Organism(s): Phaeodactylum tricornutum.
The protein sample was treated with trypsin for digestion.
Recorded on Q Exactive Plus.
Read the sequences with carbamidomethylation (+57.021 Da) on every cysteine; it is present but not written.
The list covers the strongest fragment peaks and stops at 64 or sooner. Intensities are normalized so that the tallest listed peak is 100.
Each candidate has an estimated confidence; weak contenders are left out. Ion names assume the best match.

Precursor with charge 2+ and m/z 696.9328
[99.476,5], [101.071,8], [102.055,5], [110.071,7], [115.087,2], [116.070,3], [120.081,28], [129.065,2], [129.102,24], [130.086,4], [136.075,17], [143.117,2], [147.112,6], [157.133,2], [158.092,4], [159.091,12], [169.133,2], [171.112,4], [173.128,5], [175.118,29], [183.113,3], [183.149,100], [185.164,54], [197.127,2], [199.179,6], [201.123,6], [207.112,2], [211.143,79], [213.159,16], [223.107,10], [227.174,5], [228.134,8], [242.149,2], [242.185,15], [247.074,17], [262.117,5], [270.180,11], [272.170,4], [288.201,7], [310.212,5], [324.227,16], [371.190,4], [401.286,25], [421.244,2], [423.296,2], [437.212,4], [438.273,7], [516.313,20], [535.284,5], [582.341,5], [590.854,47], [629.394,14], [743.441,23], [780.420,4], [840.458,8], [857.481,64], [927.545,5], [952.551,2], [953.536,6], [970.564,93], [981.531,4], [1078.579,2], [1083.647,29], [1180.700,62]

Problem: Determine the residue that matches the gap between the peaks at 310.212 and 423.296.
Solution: The peaks are 113.084 apart, matching leucine or isoleucine (L/I) with residue mass 113.084.

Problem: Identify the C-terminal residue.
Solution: The residue is arginine (R).

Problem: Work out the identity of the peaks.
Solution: 175.12 y1; 288.20 y2; 401.29 y3; 516.31 y4; 629.39 y5; 743.44 y6; 857.48 y7; 970.56 y8; 1083.65 y9; 1180.70 y10; 590.85 y10^2; 213.16 b2; 310.21 b3; 423.30 b4; 158.09 y1-NH3; 840.46 y7-NH3; 952.55 y8-H2O; 953.54 y8-NH3; 582.34 y10-NH3^2; 185.16 a2; 183.15 IP-CO internal; 199.18 LL-CO internal; 211.14 IP internal; 227.17 LL internal; 228.13 LN internal; 324.23 IPL internal; 438.27 PLLN internal

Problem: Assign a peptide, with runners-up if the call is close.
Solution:
  VIPLLNNIDLLR: high, 99%

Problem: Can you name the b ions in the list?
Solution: b2, b3 and b4.

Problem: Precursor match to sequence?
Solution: Error in ppm: +0.7 (calculated m/z 696.9323).